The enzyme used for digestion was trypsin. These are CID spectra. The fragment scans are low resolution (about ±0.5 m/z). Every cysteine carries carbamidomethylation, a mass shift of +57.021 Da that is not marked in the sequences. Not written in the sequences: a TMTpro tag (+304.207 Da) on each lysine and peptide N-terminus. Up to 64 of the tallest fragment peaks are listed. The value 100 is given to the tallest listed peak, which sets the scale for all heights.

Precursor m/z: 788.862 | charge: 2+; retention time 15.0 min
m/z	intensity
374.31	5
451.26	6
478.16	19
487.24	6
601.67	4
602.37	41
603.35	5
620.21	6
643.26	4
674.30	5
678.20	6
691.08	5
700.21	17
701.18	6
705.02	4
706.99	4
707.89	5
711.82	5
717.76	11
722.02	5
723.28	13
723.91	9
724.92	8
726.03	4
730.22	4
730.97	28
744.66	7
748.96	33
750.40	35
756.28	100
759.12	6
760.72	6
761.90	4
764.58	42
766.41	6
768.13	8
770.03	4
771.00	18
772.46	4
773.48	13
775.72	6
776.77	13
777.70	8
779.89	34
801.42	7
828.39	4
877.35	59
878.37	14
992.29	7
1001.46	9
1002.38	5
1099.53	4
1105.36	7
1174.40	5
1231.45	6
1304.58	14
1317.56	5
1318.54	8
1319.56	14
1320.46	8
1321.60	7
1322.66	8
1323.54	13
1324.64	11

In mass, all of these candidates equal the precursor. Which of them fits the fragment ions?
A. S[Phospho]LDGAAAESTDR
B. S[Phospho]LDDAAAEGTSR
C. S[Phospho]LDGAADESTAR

Result: A, S[Phospho]LDGAAAESTDR. Matched b and y ion counts: 9 for A, 7 for B and 7 for C.

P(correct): 99%
Fragment assignments:
ion	m/z
y4	478.16
y6	678.20
y7	748.96
y9	877.35
y10	992.29
y11	1105.36
b3	700.21
b5	828.39
b8	1099.53
b2-H3PO4	487.24
b3-H3PO4	602.37
b5-H3PO4	730.22
b6-H3PO4	801.42
b8-H3PO4	1001.46
b11-H3PO4	1304.58
prec-H2O²⁺	779.89
b3-H3PO4 13C	603.35
b3 13C	701.18
y9 13C	878.37
b8-H3PO4 13C	1002.38